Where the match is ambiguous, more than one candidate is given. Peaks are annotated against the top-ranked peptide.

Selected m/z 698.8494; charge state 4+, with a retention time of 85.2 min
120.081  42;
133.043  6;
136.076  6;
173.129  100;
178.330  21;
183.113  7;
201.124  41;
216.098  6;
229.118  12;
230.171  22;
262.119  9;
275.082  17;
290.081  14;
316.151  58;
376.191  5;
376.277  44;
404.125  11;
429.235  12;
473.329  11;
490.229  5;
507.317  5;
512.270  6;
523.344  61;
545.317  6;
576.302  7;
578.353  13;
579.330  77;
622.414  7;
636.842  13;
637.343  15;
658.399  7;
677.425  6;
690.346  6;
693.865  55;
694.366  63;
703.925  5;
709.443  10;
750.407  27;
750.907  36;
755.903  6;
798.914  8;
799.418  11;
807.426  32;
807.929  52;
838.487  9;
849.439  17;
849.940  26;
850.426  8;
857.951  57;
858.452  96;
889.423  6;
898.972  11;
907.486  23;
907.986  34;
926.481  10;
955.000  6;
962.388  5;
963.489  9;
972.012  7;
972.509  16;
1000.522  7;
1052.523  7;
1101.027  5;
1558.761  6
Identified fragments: 120.081 = Imm-F, 133.043 = Imm-C(cam), 136.076 = Imm-Y, 173.129 = a2, 183.113 = b2-18, 201.124 = b2, 216.098 = TN internal, 229.118 = LD internal, 230.171 = tag ion, 262.119 = FN internal, 275.082 = NC(cam) internal, 290.081 = C(cam)E internal, 316.151 = b3, 376.277 = y1, 404.125 = NC(cam)E internal, 429.235 = b4, 490.229 = DLFN internal, 523.344 = y2, 576.302 = b5, 579.330 = y7^2+, 622.414 = y3, 636.842 = y8^2+, 637.343 = y8^2+ M+1, 690.346 = b6, 693.865 = y9^2+, 694.366 = y9^2+ M+1, 709.443 = y4, 750.407 = y10^2+, 750.907 = y10^2+ M+1, 798.914 = y11-17^2+, 799.418 = y11-17^2+ M+1, 807.426 = y11^2+, 807.929 = y11^2+ M+1, 838.487 = y5, 849.439 = y12-17^2+, 849.940 = y12-17^2+ M+1, 857.951 = y12^2+, 858.452 = y12^2+ M+1, 898.972 = y13-17^2+, 907.486 = y13^2+, 907.986 = y13^2+ M+1, 962.388 = b8-17, 963.489 = y14-17^2+, 972.012 = y14^2+
Top candidate: SLDLFNC(cam)EVTNLNDYRESVFK(tmt)
Certainty: confident
Modified residues: carbamidomethylation on C7 and a TMT 6/10/11-plex tag on K21
Molecular formula: C120[13C]4H191N30[15N]O40S
Precursor mass error: -0.2 ppm
Matched intensity: 88%
Precursor neutral mass: 2791.368 Da
Order not shown by the fragments: S1-L2, Y15-R16

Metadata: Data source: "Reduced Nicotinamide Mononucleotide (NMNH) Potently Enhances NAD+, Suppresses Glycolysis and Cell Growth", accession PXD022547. Material from Homo sapiens was analysed. Sample conditions: material: cultured cells. The protease used was trypsin. Run on Orbitrap Fusion Lumos, fragmented with HCD.